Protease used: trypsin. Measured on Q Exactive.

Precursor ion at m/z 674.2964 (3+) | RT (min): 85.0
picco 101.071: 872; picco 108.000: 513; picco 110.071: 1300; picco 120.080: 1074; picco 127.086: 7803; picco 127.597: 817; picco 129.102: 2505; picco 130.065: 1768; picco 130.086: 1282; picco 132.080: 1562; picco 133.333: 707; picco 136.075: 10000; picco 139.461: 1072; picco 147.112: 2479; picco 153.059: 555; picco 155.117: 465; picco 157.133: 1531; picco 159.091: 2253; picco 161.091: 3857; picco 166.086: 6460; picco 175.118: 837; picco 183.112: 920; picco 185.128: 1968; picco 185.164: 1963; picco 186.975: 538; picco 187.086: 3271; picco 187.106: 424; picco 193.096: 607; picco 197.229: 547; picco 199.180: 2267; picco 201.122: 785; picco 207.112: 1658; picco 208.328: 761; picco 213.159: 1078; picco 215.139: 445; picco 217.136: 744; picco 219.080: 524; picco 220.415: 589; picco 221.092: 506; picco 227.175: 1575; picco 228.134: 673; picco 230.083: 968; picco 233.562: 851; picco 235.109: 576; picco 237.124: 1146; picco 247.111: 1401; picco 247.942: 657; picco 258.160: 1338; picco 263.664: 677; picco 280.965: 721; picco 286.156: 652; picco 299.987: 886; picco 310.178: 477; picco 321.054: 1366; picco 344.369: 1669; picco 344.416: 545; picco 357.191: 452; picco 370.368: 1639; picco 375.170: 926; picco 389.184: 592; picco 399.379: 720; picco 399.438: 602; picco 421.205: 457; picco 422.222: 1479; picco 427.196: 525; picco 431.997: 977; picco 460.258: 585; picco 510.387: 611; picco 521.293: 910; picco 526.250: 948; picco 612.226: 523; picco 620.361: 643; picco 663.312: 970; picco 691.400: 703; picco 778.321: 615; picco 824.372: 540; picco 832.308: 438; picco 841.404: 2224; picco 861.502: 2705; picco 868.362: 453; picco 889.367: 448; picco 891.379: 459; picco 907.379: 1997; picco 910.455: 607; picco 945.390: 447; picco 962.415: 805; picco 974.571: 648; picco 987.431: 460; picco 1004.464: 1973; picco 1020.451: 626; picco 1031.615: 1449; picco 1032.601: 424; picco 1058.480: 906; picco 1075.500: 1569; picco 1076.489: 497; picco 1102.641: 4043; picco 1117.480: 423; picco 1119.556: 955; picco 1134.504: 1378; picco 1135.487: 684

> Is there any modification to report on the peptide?
Yes, oxidation on M7.

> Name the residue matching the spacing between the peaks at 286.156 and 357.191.
The gap equals 71.035 and corresponds to alanine (A), which has a residue mass of 71.037.

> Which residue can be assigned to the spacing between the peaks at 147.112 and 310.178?
Here the gap is 163.066, a match for tyrosine (Y) with its residue mass of 163.063.

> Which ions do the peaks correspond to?
y1 +K at 147.112; y2 +Y at 310.178; y4 +SE at 526.250; y5 +H at 663.312; y7 +ED at 907.379; y8 +I at 1020.451; y9 +N at 1134.504; y14 2+ at 868.362; b2 +VW at 286.156; b3 +A at 357.191; y1-H2O at 129.102; y1-NH3 at 130.086; y3-H2O at 421.205; y7-H2O at 889.367; y9-NH3 at 1117.480; a2 at 258.160; immonium H at 110.071; immonium Y at 136.075; immonium W at 159.091

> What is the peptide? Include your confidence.
VWAYGYM[Oxidation]NIEDHSEYK (99%)
Further peaks fit a co-eluting peptide: VM[Oxidation]AGLGIAVVSTSK [z=2] - b2 at 247.111; b4 at 375.170; y4 at 422.222; y5 at 521.293; y6 at 620.361; y7 at 691.400; y9 at 861.502; y11 at 1031.615; y12 at 1102.641